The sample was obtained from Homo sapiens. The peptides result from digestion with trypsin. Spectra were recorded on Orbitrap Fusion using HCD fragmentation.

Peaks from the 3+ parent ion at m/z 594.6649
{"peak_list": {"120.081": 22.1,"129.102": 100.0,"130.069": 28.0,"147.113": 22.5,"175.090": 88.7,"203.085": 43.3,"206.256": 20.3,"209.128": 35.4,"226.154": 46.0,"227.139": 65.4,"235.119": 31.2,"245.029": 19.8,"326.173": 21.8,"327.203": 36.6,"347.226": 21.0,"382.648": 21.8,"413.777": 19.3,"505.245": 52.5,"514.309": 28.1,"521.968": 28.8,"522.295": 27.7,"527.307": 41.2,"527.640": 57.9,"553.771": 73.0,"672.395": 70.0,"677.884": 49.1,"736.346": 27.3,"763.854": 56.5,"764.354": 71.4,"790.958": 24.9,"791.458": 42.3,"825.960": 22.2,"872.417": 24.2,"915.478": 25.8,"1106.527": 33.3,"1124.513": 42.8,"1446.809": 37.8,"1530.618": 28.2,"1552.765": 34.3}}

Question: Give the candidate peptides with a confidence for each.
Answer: MAPKTPIKNEPIDLSK
Probability: 99%

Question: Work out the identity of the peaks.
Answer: 129.102 = y(1)-H2O, 147.113 = y(1), 175.090 = a(2), 203.085 = b(2), 326.173 = internal PID, 327.203 = internal PKT, 347.226 = y(3), 522.295 = y(9)++, 527.307 = y(14)+++, 527.640 = y(14)+++ M+1, 672.395 = y(6), 677.884 = y(12)++, 915.478 = y(8)